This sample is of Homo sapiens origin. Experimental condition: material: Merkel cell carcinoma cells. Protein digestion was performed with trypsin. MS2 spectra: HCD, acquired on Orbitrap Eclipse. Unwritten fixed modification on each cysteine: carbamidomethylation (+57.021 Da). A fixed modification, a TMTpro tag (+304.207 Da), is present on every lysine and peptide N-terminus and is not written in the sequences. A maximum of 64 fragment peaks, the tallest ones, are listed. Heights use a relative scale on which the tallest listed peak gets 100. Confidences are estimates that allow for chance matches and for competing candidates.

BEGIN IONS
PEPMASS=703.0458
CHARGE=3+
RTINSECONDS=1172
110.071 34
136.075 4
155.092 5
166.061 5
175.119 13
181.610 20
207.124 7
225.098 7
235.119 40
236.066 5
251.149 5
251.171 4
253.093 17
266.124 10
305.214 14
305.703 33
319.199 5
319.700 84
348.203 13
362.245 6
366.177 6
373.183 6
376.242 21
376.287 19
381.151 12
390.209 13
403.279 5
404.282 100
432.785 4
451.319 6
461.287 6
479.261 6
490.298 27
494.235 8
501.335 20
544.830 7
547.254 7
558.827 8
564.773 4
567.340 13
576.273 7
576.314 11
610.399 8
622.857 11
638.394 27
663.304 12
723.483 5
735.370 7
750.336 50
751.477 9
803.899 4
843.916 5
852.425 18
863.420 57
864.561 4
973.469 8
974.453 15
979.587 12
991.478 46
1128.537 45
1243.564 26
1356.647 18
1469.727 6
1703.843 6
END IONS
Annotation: imm. H at 110.071; y(1) at 175.119; internal PH-CO at 207.124; internal DH-CO at 225.098; internal PH at 235.119; internal HL at 251.149; internal DH at 253.093; internal HQ at 266.124; whole tag at 305.214; b(3)++ at 319.700; internal PHL at 348.203; internal IDH at 366.177; y(3)-NH3 at 373.183; b(4)++ at 376.242; a(1) at 376.287; internal DHQ at 381.151; y(3) at 390.209; b(1) at 404.282; b(5)++ at 432.785; internal PHLI at 461.287; internal HLID at 479.261; b(6)++ at 490.298; internal IDHQ at 494.235; b(2) at 501.335; b(7)++ at 558.827; y(10)++ at 564.773; y(5) at 576.273; internal PHLID at 576.314; a(3) at 610.399; b(8)++ at 622.857; b(3) at 638.394; y(6) at 663.304; a(4) at 723.483; y(13)++ at 735.370; y(7) at 750.336; b(4) at 751.477; y(14)++ at 803.899; y(15)-NH3++ at 843.916; y(15)++ at 852.425; y(8) at 863.420; b(5) at 864.561; y(9)-H2O at 973.469; y(9)-NH3 at 974.453; b(6) at 979.587; y(9) at 991.478; y(10) at 1128.537; y(11) at 1243.564; y(12) at 1356.647; y(13) at 1469.727; y(15) at 1703.843
Plausible peptides:
1. VPHLIDHQISSGENTR, firm
Modified residues: only the fixed ones; Elemental formula: C84[13C]7H148N26[15N]2O29; Mass error: +0.6 ppm; Share of listed intensity explained: 88%; Bonds covered: 13 of 15; From protein: SR-related and CTD-associated factor 8 (SCAF8, Q9UPN6); Protein positions: 770-785; Precursor neutral mass: 2106.116 Da; Order taken from the database: G12-E13, N14-T15